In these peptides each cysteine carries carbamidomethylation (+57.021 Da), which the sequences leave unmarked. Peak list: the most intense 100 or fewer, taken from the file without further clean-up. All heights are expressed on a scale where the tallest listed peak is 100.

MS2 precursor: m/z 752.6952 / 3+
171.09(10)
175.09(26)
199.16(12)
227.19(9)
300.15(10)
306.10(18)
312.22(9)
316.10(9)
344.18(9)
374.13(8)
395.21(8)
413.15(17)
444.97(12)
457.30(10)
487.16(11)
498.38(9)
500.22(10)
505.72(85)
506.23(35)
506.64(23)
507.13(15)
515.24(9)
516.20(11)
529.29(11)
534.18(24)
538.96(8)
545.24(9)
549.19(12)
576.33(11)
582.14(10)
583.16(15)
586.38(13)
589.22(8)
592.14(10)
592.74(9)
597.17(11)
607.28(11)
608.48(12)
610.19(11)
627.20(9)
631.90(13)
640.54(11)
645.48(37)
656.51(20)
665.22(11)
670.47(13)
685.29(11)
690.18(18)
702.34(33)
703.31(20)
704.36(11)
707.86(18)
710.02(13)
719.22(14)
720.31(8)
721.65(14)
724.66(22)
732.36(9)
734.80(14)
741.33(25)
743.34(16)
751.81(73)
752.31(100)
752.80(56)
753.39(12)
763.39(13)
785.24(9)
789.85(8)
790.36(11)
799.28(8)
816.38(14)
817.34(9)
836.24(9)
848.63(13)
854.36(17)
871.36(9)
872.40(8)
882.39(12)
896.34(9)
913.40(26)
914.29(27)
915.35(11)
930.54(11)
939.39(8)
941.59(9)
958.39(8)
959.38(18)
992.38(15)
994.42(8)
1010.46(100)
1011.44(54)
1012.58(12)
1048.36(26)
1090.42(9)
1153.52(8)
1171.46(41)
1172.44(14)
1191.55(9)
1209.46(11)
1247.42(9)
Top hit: NSQGKPEFCPTPPNPNSSLGK
Estimated confidence: 90%
Molecular formula: C96H150N28O33S; Precursor error: -0.1 ppm; Intensity explained: 25%; Source protein: LamG-like jellyroll fold domain-containing protein (Tery_2255, Q112U0); Location: 190-210; Protein's organism: Trichodesmium erythraeum; Observed mass: 2255.064 Da
Assignments: 300.15 -> y3-NH3; 487.16 -> a5; 505.72 -> y10²⁺; 515.24 -> b5; 685.29 -> y7-NH3 or y13²⁺; 702.34 -> y7; 741.33 -> b7; 816.38 -> y8; 817.34 -> y8 iso1; 871.36 -> y16²⁺ or b8-NH3; 896.34 -> y9-NH3; 913.40 -> y9; 1010.46 -> y10; 1011.44 -> y10 iso1; 1048.36 -> b9

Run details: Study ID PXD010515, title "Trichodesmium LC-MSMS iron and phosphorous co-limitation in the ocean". The sample analysed here came from Trichodesmium erythraeum IMS101. Recorded for this sample: strain: IMS101. Digestion of the proteins employed trypsin. Acquired on Orbitrap Fusion. Fragment tolerance: 0.5 m/z.